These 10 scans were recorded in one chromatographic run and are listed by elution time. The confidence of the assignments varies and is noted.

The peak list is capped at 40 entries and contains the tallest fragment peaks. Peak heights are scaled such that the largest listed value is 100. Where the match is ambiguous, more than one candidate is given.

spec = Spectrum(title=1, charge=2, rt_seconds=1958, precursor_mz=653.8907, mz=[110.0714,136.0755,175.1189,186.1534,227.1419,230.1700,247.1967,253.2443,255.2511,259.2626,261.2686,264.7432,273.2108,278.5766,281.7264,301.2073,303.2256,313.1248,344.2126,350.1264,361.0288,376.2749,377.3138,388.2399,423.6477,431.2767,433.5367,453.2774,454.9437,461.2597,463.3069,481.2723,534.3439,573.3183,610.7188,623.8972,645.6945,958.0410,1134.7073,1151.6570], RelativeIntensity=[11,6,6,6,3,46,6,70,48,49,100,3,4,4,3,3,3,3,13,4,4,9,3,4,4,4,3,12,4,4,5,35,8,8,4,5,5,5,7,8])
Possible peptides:
1) [TMT6plex]-ASANSLASK[TMT6plex] (prob. 90%)
Mods: a TMT 6/10/11-plex tag on the N-terminus and a TMT 6/10/11-plex tag on K9 | Chemical formula: C50[13C]8H101N13[15N]2O18 | Intensity explained: 17% | Cleavages seen: 6 of 8 | Protein's organism: Pisum sativum
Matched peaks: 230.1700 (cleaved tag); 273.2108 (a1); 301.2073 (b1); 376.2749 (y1); 388.2399 (b2); 431.2767 (a3); 463.3069 (y2); 534.3439 (y3); 573.3183 (b4)

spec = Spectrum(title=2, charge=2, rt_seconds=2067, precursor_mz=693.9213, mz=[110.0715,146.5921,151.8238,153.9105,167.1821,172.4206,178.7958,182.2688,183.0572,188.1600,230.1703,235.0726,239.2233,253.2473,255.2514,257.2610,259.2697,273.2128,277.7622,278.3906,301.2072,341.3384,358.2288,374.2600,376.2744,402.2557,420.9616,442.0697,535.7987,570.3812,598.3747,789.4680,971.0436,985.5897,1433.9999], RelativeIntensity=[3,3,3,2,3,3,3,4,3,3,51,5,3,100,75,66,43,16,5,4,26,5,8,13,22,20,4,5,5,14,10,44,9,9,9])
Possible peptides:
1) [TMT6plex]-ATPVPSTQK[TMT6plex] (prob. 95%)
Mods: a TMT 6/10/11-plex tag on the N-terminus and a TMT 6/10/11-plex tag on K9 | Chemical formula: C56[13C]8H109N13[15N]2O18 | Intensity explained: 38% | Cleavages seen: 4 of 8
Matched peaks: 230.1703 (cleaved tag); 273.2128 (a1); 301.2072 (b1); 374.2600 (a2); 376.2744 (y1); 402.2557 (b2); 570.3812 (a4); 598.3747 (b4); 789.4680 (y5); 985.5897 (y7)

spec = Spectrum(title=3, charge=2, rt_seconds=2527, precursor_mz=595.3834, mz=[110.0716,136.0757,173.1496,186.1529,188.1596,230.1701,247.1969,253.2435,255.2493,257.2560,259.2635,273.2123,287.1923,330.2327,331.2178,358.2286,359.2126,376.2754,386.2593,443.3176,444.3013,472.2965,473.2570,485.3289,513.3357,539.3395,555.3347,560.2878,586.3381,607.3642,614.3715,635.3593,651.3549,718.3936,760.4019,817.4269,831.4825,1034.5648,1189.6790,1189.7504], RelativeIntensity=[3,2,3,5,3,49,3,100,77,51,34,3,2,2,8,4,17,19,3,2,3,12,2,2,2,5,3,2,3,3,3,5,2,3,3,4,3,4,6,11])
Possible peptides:
1) [TMT6plex]-GVVESLK[TMT6plex] (prob. 70%)
2) [TMT6plex]-GVVESIK[TMT6plex] (prob. 20%)
Matched peaks (first sequence): 230.1701 (cleaved tag); 287.1923 (b1); 376.2754 (y1); 386.2593 (b2); 485.3289 (b3); 614.3715 (b4); 1189.7504 (precursor)

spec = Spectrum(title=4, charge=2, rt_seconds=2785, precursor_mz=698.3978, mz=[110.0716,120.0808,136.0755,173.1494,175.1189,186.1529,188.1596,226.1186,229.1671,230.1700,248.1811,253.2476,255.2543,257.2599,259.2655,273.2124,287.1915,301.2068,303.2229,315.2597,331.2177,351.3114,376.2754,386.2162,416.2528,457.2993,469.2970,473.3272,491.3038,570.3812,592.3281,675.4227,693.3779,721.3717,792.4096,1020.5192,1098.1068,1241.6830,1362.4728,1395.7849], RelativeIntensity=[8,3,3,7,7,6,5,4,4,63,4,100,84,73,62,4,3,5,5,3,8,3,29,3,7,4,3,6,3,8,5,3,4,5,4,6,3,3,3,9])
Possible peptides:
1) [TMT6plex]-TFNEALDK[TMT6plex] (prob. 90%)
Mods: a TMT 6/10/11-plex tag on the N-terminus and a TMT 6/10/11-plex tag on K8 | Chemical formula: C57[13C]8H104N12[15N]2O19 | Intensity explained: 25% | Cleavages seen: 6 of 7 | Protein's organism: Pisum sativum
Matched peaks: 120.0808 (imm. F); 230.1700 (cleaved tag); 303.2229 (a1); 331.2177 (b1); 376.2754 (y1); 491.3038 (y2); 592.3281 (b3); 675.4227 (y4); 693.3779 (a4); 721.3717 (b4); 792.4096 (b5); 1020.5192 (b7); 1395.7849 (precursor)

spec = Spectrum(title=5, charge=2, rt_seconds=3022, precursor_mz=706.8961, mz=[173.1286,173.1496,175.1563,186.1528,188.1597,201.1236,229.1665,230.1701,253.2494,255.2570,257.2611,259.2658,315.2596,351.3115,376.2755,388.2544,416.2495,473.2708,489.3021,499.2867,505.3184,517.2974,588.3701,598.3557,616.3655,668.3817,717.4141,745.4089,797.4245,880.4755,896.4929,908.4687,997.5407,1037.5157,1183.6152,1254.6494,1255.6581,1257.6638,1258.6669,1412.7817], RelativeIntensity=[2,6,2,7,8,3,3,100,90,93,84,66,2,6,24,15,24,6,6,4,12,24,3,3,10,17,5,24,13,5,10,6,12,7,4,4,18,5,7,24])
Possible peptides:
1) [TMT6plex]-WTVEYEK[TMT6plex] (prob. 99%)
Mods: a TMT 6/10/11-plex tag on the N-terminus and a TMT 6/10/11-plex tag on K7 | Chemical formula: C61[13C]8H103N11[15N]2O18 | Intensity explained: 45% | Cleavages seen: 6 of 6
Matched peaks: 230.1701 (cleaved tag); 376.2755 (y1); 388.2544 (a1); 416.2495 (b1); 489.3021 (a2); 499.2867 (b2-H2O); 505.3184 (y2); 517.2974 (b2); 588.3701 (a3); 598.3557 (b3-H2O); 616.3655 (b3); 668.3817 (y3); 717.4141 (a4); 745.4089 (b4); 797.4245 (y4); 880.4755 (a5); 896.4929 (y5); 908.4687 (b5); 997.5407 (y6); 1037.5157 (b6); 1412.7817 (precursor)

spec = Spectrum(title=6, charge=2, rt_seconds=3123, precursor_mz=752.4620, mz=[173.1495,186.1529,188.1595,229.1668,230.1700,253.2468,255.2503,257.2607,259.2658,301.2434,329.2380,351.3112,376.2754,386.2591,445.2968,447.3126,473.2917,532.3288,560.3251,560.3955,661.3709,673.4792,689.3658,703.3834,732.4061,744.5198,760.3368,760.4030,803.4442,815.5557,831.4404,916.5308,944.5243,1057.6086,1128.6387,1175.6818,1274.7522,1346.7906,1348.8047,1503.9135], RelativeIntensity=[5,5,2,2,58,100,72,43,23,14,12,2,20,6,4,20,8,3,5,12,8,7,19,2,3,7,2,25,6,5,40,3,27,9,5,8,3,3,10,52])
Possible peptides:
1) [TMT6plex]-VGSSEAALLAK[TMT6plex] (prob. 99%)
Mods: a TMT 6/10/11-plex tag on the N-terminus and a TMT 6/10/11-plex tag on K11 | Chemical formula: C61[13C]8H120N14[15N]2O20 | Intensity explained: 59% | Cleavages seen: 10 of 10
Matched peaks: 230.1700 (cleaved tag); 301.2434 (a1); 329.2380 (b1); 376.2754 (y1); 386.2591 (b2); 445.2968 (a3); 447.3126 (y2); 473.2917 (b3); 532.3288 (a4); 560.3251 (b4); 560.3955 (y3); 661.3709 (a5); 673.4792 (y4); 689.3658 (b5); 732.4061 (a6); 744.5198 (y5); 760.4030 (b6); 803.4442 (a7); 815.5557 (y6); 831.4404 (b7); 916.5308 (a8); 944.5243 (b8); 1057.6086 (b9); 1128.6387 (b10); 1175.6818 (y10); 1503.9135 (precursor)

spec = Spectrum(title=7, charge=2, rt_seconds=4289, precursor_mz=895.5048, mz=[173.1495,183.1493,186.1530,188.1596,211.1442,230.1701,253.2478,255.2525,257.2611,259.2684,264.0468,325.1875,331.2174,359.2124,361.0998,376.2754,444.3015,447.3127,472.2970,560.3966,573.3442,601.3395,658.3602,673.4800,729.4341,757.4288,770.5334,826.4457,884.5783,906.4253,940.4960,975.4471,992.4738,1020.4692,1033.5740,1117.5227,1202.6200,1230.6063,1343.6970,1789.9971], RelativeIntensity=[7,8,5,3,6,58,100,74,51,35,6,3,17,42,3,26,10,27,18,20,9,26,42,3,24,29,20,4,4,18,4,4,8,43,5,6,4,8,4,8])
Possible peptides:
1) [+229.1629]-ELEGVC[+45.9877]NPIIAK[+229.1629] (prob. 90%)
Matched peaks: 183.1493 (internal-PI-CO); 211.1442 (internal-PI); 230.1701 (cleaved tag); 264.0468 (internal-C[+45.9877]N); 325.1875 (internal-NPI); 331.2174 (a1); 359.2124 (b1); 361.0998 (internal-C[+45.9877]NP); 376.2754 (y1); 444.3015 (a2); 447.3127 (y2); 472.2970 (b2); 560.3966 (y3); 573.3442 (a3); 601.3395 (b3); 658.3602 (b4); 673.4800 (y4); 729.4341 (a5); 757.4288 (b5); 770.5334 (y5); 884.5783 (y6); 906.4253 (b6); 992.4738 (a7); 1020.4692 (b7); 1033.5740 (y7); 1117.5227 (b8); 1230.6063 (b9); 1343.6970 (b10); 1789.9971 (precursor)

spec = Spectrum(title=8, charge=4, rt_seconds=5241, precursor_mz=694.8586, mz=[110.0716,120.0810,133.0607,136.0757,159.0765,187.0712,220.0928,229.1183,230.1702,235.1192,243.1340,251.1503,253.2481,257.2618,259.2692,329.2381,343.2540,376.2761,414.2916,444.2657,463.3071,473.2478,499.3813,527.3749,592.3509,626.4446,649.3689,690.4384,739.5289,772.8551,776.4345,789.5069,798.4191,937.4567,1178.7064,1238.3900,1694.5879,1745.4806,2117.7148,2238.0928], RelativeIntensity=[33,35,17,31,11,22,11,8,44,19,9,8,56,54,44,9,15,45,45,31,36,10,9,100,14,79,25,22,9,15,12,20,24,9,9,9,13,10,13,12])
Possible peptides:
1) [+229.1629]-VDPQEFEAC[+45.9877]IHLSQAALGESK[+229.1629] (prob. 90%)
Protein's organism: Pisum sativum
Matched peaks: 110.0716 (imm. H); 120.0810 (imm. F); 230.1702 (cleaved tag); 329.2381 (b1); 376.2761 (y1); 444.2657 (b2); 463.3071 (y2); 592.3509 (y3); 649.3689 (y4); 772.8551 (b11(2+)); 798.4191 (b5)

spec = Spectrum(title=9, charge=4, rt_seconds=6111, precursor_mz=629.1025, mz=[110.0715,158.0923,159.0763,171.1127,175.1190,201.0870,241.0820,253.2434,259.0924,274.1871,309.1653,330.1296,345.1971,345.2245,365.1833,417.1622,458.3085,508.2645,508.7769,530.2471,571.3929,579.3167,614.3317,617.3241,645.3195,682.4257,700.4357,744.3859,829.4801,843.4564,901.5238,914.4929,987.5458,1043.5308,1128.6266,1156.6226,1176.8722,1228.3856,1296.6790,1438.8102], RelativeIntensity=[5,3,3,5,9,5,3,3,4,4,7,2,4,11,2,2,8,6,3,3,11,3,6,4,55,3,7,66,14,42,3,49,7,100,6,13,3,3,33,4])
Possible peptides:
1) [TMT6plex]-DYHVVAEIASVLSAEELLAVR (prob. 99%)
Mods: a TMT 6/10/11-plex tag on the N-terminus | Chemical formula: C110[13C]4H186N27[15N]O35 | Intensity explained: 94% | Cleavages seen: 17 of 20 | Protein's organism: Pisum sativum
Matched peaks: 110.0715 (imm. H); 158.0923 (y1-NH3); 159.0763 (internal-AS); 171.1127 (internal-VA); 175.1190 (y1); 201.0870 (internal-AE); 241.0820 (internal-EE-H2O); 259.0924 (internal-EE); 274.1871 (y2); 330.1296 (internal-AEE); 345.1971 (b1); 345.2245 (y3); 417.1622 (internal-SAEE); 458.3085 (y4); 508.2645 (b2); 571.3929 (y5); 614.3317 (b9(2+)); 617.3241 (a3); 645.3195 (b3); 682.4257 (y6-H2O); 700.4357 (y6); 744.3859 (b4); 829.4801 (y7); 843.4564 (b5); 914.4929 (b6); 987.5458 (y9); 1043.5308 (b7); 1128.6266 (a8); 1156.6226 (b8); 1296.6790 (b10-H2O)

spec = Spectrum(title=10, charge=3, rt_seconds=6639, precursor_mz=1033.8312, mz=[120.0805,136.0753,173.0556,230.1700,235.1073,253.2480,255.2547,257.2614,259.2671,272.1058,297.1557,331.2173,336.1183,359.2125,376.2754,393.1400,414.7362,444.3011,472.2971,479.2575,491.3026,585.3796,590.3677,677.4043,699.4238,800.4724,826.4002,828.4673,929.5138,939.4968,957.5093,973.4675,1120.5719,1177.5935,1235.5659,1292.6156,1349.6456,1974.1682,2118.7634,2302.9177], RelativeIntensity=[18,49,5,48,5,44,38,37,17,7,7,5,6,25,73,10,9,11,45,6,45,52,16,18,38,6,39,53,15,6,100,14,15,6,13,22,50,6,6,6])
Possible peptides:
1) [+229.1629]-EIINEEYGDGIMSAIDFFC[+45.9877]SVDK[+229.1629] (prob. 90%)
Protein's organism: Pisum sativum
Matched peaks: 120.0805 (imm. F); 136.0753 (imm. Y); 173.0556 (internal-GD); 230.1700 (cleaved tag); 331.2173 (a1); 336.1183 (internal-YGD); 359.2125 (b1); 376.2754 (y1); 393.1400 (internal-YGDG); 444.3011 (a2); 472.2971 (b2); 491.3026 (y2); 585.3796 (b3); 590.3677 (y3); 677.4043 (y4); 699.4238 (b4); 800.4724 (a5); 826.4002 (y5); 828.4673 (b5); 929.5138 (a6); 939.4968 (b6-H2O); 957.5093 (b6); 973.4675 (y6); 1120.5719 (b7); 1177.5935 (b8); 1235.5659 (y8); 1292.6156 (b9); 1349.6456 (b10)

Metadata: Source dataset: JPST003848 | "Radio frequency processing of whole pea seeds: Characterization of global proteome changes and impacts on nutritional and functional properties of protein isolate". Sample: Lathyrus oleraceus subsp. oleraceus. Recorded for this sample: material: seed protein isolate. The digestion used trypsin. Which instrument? Q Exactive.